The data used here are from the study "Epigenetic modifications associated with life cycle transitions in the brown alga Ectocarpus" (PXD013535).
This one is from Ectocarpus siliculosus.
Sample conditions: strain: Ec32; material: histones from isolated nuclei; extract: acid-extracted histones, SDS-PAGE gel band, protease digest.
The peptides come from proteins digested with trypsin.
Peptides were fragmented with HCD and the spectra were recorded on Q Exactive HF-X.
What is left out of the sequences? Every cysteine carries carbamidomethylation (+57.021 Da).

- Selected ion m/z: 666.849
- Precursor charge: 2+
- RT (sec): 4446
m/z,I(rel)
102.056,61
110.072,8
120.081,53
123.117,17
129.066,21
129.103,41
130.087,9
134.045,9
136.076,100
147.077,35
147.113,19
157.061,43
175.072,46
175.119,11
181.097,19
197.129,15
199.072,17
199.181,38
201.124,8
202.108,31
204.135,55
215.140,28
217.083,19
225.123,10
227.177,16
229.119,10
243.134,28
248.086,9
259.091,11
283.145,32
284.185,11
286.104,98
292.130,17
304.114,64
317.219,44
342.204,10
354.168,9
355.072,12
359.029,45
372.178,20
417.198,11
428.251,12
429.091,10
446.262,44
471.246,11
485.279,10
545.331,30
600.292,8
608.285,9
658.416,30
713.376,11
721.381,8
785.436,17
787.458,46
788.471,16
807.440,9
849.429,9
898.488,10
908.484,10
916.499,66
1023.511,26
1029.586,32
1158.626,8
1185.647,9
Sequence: SSELEELVELGK, confident
Modified residues: none; Bond coverage: 10 of 11; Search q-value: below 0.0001; Source protein: Uncharacterized protein (Esi_0174_0005, D8LGL1); Protein's organism: Ectocarpus siliculosus
Labelled peaks:
* 102.06 = imm E
* 129.10 = y1-H2O
* 130.09 = y1-NH3
* 147.08 = a2
* 147.11 = y1
* 157.06 = b2-H2O
* 175.07 = b2
* 199.07 = int. SE-H2O
* 201.12 = int. VE-CO
* 204.14 = y2
* 215.14 = int. EL-CO
* 217.08 = int. SE
* 225.12 = int. EL-H2O
* 229.12 = int. VE
* 243.13 = int. EL
* 259.09 = int. EE
* 286.10 = b3-H2O
* 304.11 = b3
* 317.22 = y3
* 342.20 = int. ELV
* 354.17 = int. ELE-H2O
* 372.18 = int. ELE
* 417.20 = b4
* 428.25 = y4-H2O
* 446.26 = y4
* 471.25 = int. EELV
* 545.33 = y5
* 658.42 = y6
* 787.46 = y7
* 898.49 = y8-H2O
* 916.50 = y8
* 1029.59 = y9
* 1158.63 = y10